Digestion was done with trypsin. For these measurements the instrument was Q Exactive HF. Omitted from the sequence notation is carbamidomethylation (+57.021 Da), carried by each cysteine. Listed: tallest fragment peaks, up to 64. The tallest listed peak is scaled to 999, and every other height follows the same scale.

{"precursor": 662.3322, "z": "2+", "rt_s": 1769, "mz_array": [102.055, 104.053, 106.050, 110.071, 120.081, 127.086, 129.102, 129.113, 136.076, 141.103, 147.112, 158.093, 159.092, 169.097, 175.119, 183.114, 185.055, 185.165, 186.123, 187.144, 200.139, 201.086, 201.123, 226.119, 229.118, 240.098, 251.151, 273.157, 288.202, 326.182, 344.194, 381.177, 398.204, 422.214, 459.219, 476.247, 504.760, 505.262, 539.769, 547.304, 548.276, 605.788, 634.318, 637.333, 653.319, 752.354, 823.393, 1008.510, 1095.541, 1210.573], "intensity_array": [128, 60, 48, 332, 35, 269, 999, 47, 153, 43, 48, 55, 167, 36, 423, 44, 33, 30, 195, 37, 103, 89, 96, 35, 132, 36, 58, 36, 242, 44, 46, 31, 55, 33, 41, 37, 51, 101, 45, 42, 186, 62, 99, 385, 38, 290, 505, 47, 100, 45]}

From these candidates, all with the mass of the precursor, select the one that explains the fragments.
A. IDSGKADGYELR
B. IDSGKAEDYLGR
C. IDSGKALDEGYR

Answer A: IDSGKADGYELR. In terms of matched b and y ions, the counts are 13 for A, 11 for B and 11 for C.

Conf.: 0.99
Peaks accounted for: 823.393 [y7], 175.119 [y1], 637.333 [y5], 752.354 [y6], 288.202 [y2], 186.123 [internal-GK], 548.276 [y10^2], 136.076 [immonium Y], 229.118 [b2], 102.055 [immonium E], 200.139 [internal-KA], 1095.541 [y10], 201.123 [a2], 605.788 [y11^2], 158.093 [y1-17], 504.760 [y9^2], 1008.510 [y9], 129.113 [immonium R], 344.194 [internal-SGKA], 1210.573 [y11], 653.319 [precursor-18^2], 476.247 [y8^2], 273.157 [internal-SGK]